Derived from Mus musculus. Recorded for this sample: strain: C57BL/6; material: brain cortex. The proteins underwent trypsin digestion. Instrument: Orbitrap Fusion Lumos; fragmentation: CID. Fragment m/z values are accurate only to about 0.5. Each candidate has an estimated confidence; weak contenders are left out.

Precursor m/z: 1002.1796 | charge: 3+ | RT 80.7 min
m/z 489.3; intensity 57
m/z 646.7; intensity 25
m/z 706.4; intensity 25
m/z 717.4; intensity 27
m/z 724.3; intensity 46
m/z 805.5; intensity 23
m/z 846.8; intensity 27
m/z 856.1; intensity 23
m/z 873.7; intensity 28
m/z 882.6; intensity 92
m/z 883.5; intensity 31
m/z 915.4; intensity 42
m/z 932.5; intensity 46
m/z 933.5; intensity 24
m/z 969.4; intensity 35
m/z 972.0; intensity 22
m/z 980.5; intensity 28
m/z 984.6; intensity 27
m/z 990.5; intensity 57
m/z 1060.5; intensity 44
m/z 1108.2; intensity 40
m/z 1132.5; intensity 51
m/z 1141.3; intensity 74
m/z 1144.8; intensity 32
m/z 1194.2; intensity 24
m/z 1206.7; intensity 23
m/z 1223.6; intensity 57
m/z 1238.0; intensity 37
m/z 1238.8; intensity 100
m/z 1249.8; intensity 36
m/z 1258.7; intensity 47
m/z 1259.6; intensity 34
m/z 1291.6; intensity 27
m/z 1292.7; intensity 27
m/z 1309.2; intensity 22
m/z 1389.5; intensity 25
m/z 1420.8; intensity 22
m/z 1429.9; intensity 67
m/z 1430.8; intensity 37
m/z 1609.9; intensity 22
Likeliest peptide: VQTFTFPETQFIAVTAYQNTDITQLK
Estimated confidence: strong, 90%
Modified residues: none
Matched intensity: 53%
Cleavages seen: 11 of 25
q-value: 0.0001
Protein match: T-box brain protein 1 (Tbr1, Q64336)
Location: 356-381
Observed mass: 3003.517 Da
Identified fragments: 489.3 y4 | 717.4 y6 +DI | 932.5 y8 +NT | 1060.5 y9 +Q | 1223.6 y10 +Y | 1141.3 y20++ | 1389.5 y24++ | 724.3 b6 | 1609.9 b14 | 805.5 b14++ | 856.1 b15++ +T | 1144.8 b20++ | 1258.7 b22++ +DI | 1309.2 b23++ +T | 1429.9 b25++ +QL | 706.4 b6-H2O | 882.6 b16-H2O++ | 1249.8 b22-H2O++ | 1420.8 b25-H2O++ | 933.5 y8 iso1